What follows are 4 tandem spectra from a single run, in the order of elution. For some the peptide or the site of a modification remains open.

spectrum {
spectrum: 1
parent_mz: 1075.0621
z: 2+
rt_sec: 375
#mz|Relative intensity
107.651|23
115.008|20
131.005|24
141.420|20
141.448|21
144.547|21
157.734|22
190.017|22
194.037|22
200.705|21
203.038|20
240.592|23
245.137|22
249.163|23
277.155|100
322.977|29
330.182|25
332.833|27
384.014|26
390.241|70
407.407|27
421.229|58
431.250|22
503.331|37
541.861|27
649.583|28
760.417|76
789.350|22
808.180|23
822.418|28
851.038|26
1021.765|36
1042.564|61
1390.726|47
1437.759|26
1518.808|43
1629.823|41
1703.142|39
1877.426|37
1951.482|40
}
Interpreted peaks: y3 at 421.229 | y6 at 760.417 | y9 at 1042.564 | b2 at 277.155 | b3 at 390.241 | b4 at 503.331 | a2 at 249.163
Rank 1: YLLLQQFSNPANPEIHEK(+8.01) [0.80]

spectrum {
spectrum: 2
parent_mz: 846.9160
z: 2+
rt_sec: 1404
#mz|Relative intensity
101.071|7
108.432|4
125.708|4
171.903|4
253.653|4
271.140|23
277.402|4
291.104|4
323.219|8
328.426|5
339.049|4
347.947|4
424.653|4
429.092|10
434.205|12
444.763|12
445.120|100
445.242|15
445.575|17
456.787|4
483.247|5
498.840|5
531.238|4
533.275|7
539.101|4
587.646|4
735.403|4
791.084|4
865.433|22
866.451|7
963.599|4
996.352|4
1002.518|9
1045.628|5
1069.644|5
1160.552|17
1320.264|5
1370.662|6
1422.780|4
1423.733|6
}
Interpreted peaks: y3 at 323.219 | y4 at 483.247 | y8 at 865.433 | y11 at 1160.552 | b3 at 271.140 | b4 at 434.205 | b5 at 533.275 | imm Q at 101.071
Rank 1: AAQYVASHPGEVC(+57.02)PAK(+8.01) [0.85]

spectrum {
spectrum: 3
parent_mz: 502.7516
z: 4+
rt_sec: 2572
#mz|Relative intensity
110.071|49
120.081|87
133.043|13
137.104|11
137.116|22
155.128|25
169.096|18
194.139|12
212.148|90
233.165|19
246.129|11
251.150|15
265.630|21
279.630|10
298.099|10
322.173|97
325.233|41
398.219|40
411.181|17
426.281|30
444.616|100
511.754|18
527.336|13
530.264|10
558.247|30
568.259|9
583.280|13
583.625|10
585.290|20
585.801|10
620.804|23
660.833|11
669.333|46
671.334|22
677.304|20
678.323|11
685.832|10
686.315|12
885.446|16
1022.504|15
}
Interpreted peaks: y1 at 155.128 | y2 at 212.148 | y3 at 325.233 | y4 at 426.281 | y5 at 527.336 | y8 at 885.446 | y9 at 1022.504 | y9^2 at 511.754 | y10^2 at 585.290 | y11^2 at 620.804 | y12^2 at 669.333 | y15^3 at 583.280 | b3 at 398.219 | b4 at 558.247 | b4^2 at 279.630 | b5 at 671.334 | b11^2 at 677.304 | y1-H2O at 137.116 | y2-H2O at 194.139 | a2 at 233.165 | int(PA) at 169.096 | int(LH) at 251.150 | int(HC(+57.02)) at 298.099 | int(LHC(+57.02)) at 411.181 | imm H at 110.071 | imm F at 120.081 | imm C(cam) at 133.043
Rank 1: FLHC(+57.02)LPAFHDDQTTLGK(+8.01) [0.99]

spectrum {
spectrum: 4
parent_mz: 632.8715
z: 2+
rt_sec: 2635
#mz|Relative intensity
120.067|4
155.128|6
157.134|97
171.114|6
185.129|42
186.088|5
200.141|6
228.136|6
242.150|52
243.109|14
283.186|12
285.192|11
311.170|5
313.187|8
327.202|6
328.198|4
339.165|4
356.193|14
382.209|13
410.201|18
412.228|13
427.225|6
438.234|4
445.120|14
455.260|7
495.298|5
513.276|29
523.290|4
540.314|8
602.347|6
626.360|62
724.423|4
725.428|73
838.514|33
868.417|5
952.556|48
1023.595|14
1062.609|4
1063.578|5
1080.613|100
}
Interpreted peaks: y1 at 155.128 | y3 at 283.186 | y4 at 412.228 | y5 at 513.276 | y6 at 626.360 | y7 at 725.428 | y8 at 838.514 | y9 at 952.556 | y10 at 1023.595 | y11 at 1080.613 | b2 at 185.129 | b3 at 242.150 | b4 at 313.187 | b6 at 540.314 | y11-H2O at 1062.609 | b5-NH3 at 410.201 | b6-NH3 at 523.290 | a2 at 157.134 | a4 at 285.192 | int(LG) at 171.114 | int(AN) at 186.088 | int(NL-CO) at 200.141 | int(NL) at 228.136 | int(GAN) at 243.109 | int(NLV) at 327.202 | int(LGAN) at 356.193
Rank 1: ALGANLVLTEGAK(+8.01) [0.99]

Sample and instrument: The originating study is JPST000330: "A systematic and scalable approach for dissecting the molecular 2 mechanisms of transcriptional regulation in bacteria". Sample from Escherichia coli. The digestion used trypsin. The instrument was LTQ Orbitrap Elite, and the fragmentation method was HCD.